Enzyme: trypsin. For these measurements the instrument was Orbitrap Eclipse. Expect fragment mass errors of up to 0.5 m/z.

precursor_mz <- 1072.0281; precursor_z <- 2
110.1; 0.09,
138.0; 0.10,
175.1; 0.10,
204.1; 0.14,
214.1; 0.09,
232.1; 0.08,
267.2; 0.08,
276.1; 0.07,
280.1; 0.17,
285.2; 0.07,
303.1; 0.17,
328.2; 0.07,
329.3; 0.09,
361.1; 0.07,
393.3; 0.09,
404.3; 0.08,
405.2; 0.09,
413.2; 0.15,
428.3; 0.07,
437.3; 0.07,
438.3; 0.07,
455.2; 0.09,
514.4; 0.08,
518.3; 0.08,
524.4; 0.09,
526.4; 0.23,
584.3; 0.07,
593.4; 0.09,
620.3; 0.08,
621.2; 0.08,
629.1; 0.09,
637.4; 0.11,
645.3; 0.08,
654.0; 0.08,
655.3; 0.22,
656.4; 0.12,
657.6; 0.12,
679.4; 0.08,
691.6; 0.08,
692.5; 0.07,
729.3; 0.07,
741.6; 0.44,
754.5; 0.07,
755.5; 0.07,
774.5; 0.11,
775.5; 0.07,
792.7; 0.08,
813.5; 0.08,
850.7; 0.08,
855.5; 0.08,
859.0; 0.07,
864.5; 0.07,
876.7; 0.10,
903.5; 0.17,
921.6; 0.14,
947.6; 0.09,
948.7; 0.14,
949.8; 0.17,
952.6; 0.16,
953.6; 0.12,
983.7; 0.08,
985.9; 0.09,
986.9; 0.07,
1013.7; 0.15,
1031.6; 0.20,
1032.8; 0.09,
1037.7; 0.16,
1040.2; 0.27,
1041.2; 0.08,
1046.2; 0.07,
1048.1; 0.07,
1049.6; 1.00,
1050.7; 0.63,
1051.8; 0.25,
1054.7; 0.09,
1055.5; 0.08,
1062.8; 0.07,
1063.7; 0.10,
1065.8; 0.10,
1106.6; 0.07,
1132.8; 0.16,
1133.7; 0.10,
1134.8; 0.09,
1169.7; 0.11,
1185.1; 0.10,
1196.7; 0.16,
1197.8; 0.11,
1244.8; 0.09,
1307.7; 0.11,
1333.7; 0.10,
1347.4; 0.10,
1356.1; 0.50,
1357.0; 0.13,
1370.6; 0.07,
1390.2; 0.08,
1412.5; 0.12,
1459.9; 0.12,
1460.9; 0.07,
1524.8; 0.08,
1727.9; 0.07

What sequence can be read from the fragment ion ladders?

At charge 2+, a precursor m/z of 1072.0281 gives a neutral mass of 2142.042 Da.

y ladder (C-terminus first), start = water + proton (19.018):
y2 276.1: +257.1 = a gap consistent with A + W, or C(+57.02) + P, or E + K/Q, or R + T
y3 413.2: +137.1 = H
y4 526.4: +113.2 = L/I
y5 655.3: +128.9 = E
y6 754.5: +99.2 = V
y7 855.5: +101.0 = T
y8 952.6: +97.1 = P
y9 1049.6: +97.0 = P
y10 1196.7: +147.1 = possibly F, or M(+15.99)
y? 1727.9: +531.2 = residues not identified by this step
What remains between the final y ion and the whole peptide (MH+)? 415.1 = residues not identified by this step

For the b series, read from the N-terminus and start from a proton (1.007):
b2 175.1: +174.1 = possibly S + S
b3 232.1: +57.0 = G
b4 303.1: +71.0 = A
b? 620.3: +317.2 = a gap consistent with M + W
b? 691.6: +71.3 = A

Between the cleavages of b 303.1 and y 1727.9, by the precursor mass: 113.1 = L/I
Between the cleavages of b 620.3 and y 1727.9, by the precursor mass: 204.1 = a gap consistent with F + G, or G + M(+15.99)
Between the cleavages of b 691.6 and y 1196.7, by the precursor mass: 255.8 = possibly K/Q + K/Q

What the steps support is (174.1 Da)GAL(204.1 Da)A(255.8 Da)(147.1 Da)PPTVELH(257.1 Da); they leave the rest open. L = Leu or Ile.

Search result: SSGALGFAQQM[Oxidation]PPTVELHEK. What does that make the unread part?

Gap 174.1 -> SS (174.064)
Gap 204.1 -> GF (204.090)
Gap 255.8 -> QQ (256.117)
Gap 147.1 -> M[Oxidation] (147.035)
Gap 257.1 -> EK (257.138)
Peptide mass: 2142.042 Da (calculated).

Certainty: 99%
Fragment ions: {"110.1": "imm H", "175.1": "b2", "204.1": "a3", "214.1": "b3-18", "232.1": "b3", "276.1": "y2", "285.2": "b4-18", "303.1": "b4", "413.2": "y3", "455.2": "b6-18", "526.4": "y4", "620.3": "b7", "637.4": "y5-18", "654.0": "y11-18^2+", "655.3": "y5", "691.6": "b8", "754.5": "y6", "855.5": "y7", "864.5": "y15^2+", "947.6": "b10 or y17-18^2+", "952.6": "y8", "953.6": "y8 isotope", "1031.6": "y9-18", "1032.8": "y9-18 isotope", "1049.6": "y9", "1050.7": "y9 isotope", "1196.7": "y10", "1197.8": "y10 isotope", "1307.7": "y11-17", "1727.9": "y15"}